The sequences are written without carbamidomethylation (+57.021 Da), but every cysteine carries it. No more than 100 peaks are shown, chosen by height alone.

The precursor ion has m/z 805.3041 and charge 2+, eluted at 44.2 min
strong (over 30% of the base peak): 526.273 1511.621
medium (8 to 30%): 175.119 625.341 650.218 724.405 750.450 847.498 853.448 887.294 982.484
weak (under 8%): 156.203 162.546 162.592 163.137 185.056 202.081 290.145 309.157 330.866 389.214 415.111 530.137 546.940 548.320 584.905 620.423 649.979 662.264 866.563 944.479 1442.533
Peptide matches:
* DS[Phospho]DDDEEVVHVDR 0.99
Modifications: phosphorylation on S2 | Formula: C60H93N18O32P | Theoretical neutral mass: 1608.5941 Da | Protein match: Syntaxin-1B (LOC113119657, A0A6P6RH79) | Protein positions: 13-25 | Residues whose order the peaks leave open: D1-D5
Annotation: y1 175.119, b2-H3PO4 185.056, y2 290.145, y3 389.214, b4-H3PO4 415.111, y4 526.273, b5-H3PO4 530.137, y5 625.341, y6 724.405, y7 853.448, b8-H3PO4 887.294, y8 982.484

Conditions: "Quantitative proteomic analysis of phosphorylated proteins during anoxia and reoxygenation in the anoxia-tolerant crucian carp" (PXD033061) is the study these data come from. The analysed material came from Carassius carassius. The digesting enzyme was trypsin. MS used: Q Exactive.